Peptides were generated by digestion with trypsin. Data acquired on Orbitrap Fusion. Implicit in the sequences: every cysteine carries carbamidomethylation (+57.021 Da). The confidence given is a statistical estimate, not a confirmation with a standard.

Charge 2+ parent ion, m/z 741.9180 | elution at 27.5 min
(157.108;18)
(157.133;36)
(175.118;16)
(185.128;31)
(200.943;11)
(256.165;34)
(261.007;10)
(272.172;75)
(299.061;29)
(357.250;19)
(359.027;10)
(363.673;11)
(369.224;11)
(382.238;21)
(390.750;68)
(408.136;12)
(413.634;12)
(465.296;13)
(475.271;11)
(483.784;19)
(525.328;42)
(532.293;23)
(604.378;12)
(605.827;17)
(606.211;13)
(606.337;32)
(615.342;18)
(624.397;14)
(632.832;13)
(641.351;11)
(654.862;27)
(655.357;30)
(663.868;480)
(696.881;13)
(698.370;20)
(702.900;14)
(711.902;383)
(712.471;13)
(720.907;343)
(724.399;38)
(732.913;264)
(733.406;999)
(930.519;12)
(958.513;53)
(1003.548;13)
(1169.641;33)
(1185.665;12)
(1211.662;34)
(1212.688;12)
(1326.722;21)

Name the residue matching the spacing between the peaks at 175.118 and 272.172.
Observed 97.054, residue mass 97.053, matched to proline (P).

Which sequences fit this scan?
  ALAFNGEVRPRPR: 0.99

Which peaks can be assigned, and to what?
157.108 = y1-H2O | 157.133 = a2 | 175.118 = y1 | 185.128 = b2 | 256.165 = b3 | 272.172 = y2 | 382.238 = y6-NH3++ | 390.750 = y6++ | 475.271 = y8-NH3++ | 483.784 = y8++ | 525.328 = y4 | 532.293 = y9-NH3++ | 605.827 = y10-NH3++ | 606.337 = b11++ | 641.351 = y11-NH3++ | 654.862 = b12++ | 732.913 = p-H2O++ | 733.406 = p-NH3++ | 930.519 = a9 | 958.513 = b9 | 1211.662 = b11

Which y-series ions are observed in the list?
y1, y2, y4, y6 and y8.

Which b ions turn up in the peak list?
b2, b3, b9, b11 and b12.

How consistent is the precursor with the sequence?
Error in ppm: -0.1 (calculated m/z 741.9180).